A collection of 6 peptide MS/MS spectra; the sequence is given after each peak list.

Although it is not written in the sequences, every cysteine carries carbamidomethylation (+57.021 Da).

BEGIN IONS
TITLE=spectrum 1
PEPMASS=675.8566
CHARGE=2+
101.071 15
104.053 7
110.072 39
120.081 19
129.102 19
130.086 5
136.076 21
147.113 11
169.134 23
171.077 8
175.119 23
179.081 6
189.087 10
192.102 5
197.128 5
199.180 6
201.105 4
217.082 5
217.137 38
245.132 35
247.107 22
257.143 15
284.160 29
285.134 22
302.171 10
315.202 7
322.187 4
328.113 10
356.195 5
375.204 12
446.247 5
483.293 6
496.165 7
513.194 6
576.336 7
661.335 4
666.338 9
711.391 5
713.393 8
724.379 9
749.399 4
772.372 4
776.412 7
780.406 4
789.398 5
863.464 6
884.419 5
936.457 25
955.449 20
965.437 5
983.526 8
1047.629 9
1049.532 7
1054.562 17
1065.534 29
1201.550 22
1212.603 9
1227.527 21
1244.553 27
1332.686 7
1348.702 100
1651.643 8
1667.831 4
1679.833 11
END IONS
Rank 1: STLIFQQSAPMK [99%]
Modifications: none; Chemical formula: C60H99N15O18S; Monoisotopic mass: 1349.7013 Da; Neutral mass: 1349.699 Da
Peak identities: 101.071 (Imm-Q), 104.053 (Imm-M), 120.081 (Imm-F), 129.102 (y1-H2O), 130.086 (y1-NH3), 147.113 (y1), 171.077 (b2-H2O), 189.087 (b2), 284.160 (b3-H2O), 302.171 (b3), 375.204 (y3), 446.247 (y4), 661.335 (y6), 772.372 (y7-NH3), 789.398 (y7), 936.457 (y8), 1049.532 (y9)

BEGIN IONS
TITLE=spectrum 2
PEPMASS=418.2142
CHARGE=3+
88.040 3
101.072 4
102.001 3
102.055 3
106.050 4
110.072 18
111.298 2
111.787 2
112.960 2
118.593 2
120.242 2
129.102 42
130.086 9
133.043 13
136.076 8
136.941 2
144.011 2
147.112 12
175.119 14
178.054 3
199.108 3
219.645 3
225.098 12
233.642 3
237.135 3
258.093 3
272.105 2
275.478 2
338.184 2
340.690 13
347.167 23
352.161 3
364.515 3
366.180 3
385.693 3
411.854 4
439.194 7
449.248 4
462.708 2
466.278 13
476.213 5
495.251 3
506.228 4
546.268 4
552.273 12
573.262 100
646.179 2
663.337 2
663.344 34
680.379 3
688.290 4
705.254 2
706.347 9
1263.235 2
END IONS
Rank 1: KLSHVDPEGDR [99%]
Modifications: none; Chemical formula: C52H85N17O19; Monoisotopic mass: 1251.6208 Da; Neutral mass: 1251.621 Da
Peak identities: 88.040 (Imm-D), 102.055 (Imm-E), 110.072 (Imm-H), 175.119 (y1), 225.098 (int. SH), 233.642 (b4²⁺), 237.135 (int. HV), 338.184 (int. LSH), 340.690 (b6²⁺), 347.167 (y3), 352.161 (int. HVD), 439.194 (int. SHVD), 449.248 (b4-NH3), 462.708 (y8²⁺), 466.278 (b4), 476.213 (y4), 506.228 (y9²⁺), 573.262 (y5), 663.344 (b6-NH3), 680.379 (b6), 688.290 (y6)

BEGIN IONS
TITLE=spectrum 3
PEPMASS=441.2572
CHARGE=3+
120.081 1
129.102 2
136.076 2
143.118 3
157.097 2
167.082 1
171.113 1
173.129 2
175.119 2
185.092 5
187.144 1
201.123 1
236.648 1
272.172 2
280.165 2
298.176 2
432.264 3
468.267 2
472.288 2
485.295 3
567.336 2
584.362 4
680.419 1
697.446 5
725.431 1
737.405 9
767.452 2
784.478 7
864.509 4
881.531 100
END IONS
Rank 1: GLTVTLPTGHAVR [90%]
Modifications: none; Chemical formula: C58H100N18O17; Monoisotopic mass: 1320.7514 Da; Neutral mass: 1320.750 Da
Peak identities: 143.118 (a2), 171.113 (b2), 175.119 (y1), 567.336 (y11-H2O²⁺), 737.405 (y7)

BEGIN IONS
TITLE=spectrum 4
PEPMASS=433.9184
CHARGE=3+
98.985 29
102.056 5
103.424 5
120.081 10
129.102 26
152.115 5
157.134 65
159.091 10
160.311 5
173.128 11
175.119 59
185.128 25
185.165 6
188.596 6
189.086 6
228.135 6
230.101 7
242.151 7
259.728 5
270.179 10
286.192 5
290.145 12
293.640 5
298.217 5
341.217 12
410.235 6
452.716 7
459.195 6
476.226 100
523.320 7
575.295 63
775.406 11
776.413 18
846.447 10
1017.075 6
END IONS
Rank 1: ALGVLASLVWDR [99%]
Modifications: none; Chemical formula: C60H98N16O16; Monoisotopic mass: 1298.7347 Da; Neutral mass: 1298.733 Da
Peak identities: 157.134 (a2), 159.091 (Imm-W), 175.119 (y1), 185.128 (b2), 230.101 (y3-NH3²⁺), 242.151 (b3), 270.179 (int. LGV), 290.145 (y2), 341.217 (b4), 459.195 (y3-NH3), 476.226 (y3), 575.295 (y4), 775.406 (y6), 846.447 (y7)

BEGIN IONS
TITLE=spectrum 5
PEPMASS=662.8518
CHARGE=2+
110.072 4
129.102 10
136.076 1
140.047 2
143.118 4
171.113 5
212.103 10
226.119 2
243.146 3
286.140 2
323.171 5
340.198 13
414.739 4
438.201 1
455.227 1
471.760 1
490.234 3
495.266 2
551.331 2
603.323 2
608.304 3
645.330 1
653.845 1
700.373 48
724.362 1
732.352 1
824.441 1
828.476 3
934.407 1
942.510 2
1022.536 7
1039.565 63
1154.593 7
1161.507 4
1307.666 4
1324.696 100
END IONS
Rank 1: GLDPNKPLGSNGR [99%]
Modifications: none; Chemical formula: C55H93N19O19; Monoisotopic mass: 1323.6895 Da; Neutral mass: 1323.689 Da
Peak identities: 143.118 (a2), 171.113 (b2), 212.103 (int. PN), 243.146 (int. NK), 286.140 (b3), 340.198 (int. PNK), 414.739 (y8²⁺), 455.227 (int. DPNK), 471.760 (y9²⁺), 490.234 (y5), 603.323 (y6), 608.304 (b6-NH3), 653.845 (prec-H2O²⁺), 700.373 (y7), 828.476 (y8), 942.510 (y9), 1022.536 (y10-NH3), 1039.565 (y10), 1154.593 (y11), 1324.696 (prec)

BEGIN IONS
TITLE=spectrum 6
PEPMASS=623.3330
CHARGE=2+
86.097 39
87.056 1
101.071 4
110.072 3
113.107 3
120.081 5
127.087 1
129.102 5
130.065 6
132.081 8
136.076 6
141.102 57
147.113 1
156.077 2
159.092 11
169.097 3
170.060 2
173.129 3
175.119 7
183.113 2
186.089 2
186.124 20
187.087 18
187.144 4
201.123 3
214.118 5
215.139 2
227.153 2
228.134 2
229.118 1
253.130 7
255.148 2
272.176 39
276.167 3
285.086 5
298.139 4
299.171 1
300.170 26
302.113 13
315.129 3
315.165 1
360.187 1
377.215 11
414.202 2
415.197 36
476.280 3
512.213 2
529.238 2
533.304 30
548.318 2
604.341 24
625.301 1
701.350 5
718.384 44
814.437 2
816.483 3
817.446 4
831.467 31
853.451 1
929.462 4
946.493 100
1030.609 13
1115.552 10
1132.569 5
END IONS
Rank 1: LWDLNAGVTTR [99%]
Modifications: none; Chemical formula: C55H88N16O17; Monoisotopic mass: 1244.6513 Da; Neutral mass: 1244.651 Da
Peak identities: 86.097 (Imm-L/I), 87.056 (Imm-N), 159.092 (Imm-W), 173.129 (int. VT-CO), 175.119 (y1), 183.113 (int. VT-H2O), 186.089 (int. NA), 201.123 (int. VT), 228.134 (int. LN), 229.118 (int. DL), 272.176 (a2), 276.167 (y2), 299.171 (int. LNA), 300.170 (b2), 302.113 (int. WD), 360.187 (y3-NH3), 377.215 (y3), 415.197 (b3), 476.280 (y4), 529.238 (int. WDLN), 533.304 (y5), 604.341 (y6), 625.301 (b5-NH3), 701.350 (y7-NH3), 718.384 (y7), 814.437 (y8-NH3), 831.467 (y8), 929.462 (y9-NH3), 946.493 (y9), 1115.552 (y10-NH3), 1132.569 (y10)

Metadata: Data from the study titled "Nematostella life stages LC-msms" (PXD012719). Taxonomy: Nematostella vectensis. Proteins were subjected to digestion with trypsin. For these measurements the instrument was Q Exactive. Multiply charged fragments may be listed at their singly charged m/z, since the data were charge-deconvoluted.